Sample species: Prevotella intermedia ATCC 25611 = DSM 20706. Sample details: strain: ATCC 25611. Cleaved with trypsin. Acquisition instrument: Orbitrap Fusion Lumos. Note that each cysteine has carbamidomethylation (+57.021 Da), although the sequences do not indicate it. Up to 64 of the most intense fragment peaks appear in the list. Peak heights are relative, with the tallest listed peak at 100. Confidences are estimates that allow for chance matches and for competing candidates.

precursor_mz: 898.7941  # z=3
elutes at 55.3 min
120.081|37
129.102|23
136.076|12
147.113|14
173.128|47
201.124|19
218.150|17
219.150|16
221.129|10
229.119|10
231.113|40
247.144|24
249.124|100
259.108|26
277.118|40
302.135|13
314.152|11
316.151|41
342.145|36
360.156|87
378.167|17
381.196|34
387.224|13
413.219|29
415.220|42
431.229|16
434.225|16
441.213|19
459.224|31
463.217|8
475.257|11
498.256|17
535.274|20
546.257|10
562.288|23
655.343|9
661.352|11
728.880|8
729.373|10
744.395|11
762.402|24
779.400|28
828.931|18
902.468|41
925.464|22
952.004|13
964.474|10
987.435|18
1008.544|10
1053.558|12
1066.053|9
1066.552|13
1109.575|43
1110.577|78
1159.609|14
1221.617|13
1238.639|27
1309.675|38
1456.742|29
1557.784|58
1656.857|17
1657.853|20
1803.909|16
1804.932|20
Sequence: EFTVSDLVFVTFAQGKYNLTSEAK (high)
Modifications: none
Molecular formula: C124H188N28O39
Theoretical neutral mass: 2693.3588 Da
Precursor error: +0.6 ppm
Neutral mass: 2693.360 Da
Residues the ladder does not order: E1-F2, N18-L19, S21-E22
Peak identities: y1 (147.113); y2 (218.150); y4 (434.225); y5 (535.274); y7 (762.402); y8 (925.464); y9 (1053.558); y10 (1110.577); y12 (1309.675); y12++ (655.343); y13++ (728.880); y14 (1557.784); y14++ (779.400); y15 (1656.857); y15++ (828.931); y16 (1803.909); y16++ (902.468); y17++ (952.004); y18++ (1008.544); y19++ (1066.053); y20++ (1109.575); b2 (277.118); b3 (378.167); b11 (1238.639); b13 (1456.742); y1-H2O (129.102); y2-NH3 (201.124); y7-H2O (744.395); y11-NH3 (1221.617); b2-H2O (259.108); b3-H2O (360.156); b4-H2O (459.224); b5-H2O (546.257); a2 (249.124); internal-VF-CO (219.150); internal-DL (229.119); internal-VF (247.144); internal-VSD (302.135); internal-SDL (316.151); internal-VSDL (415.220); internal-DLVF (475.257); F immonium (120.081); Y immonium (136.076); y19++ isotope (1066.552); y15 isotope (1657.853)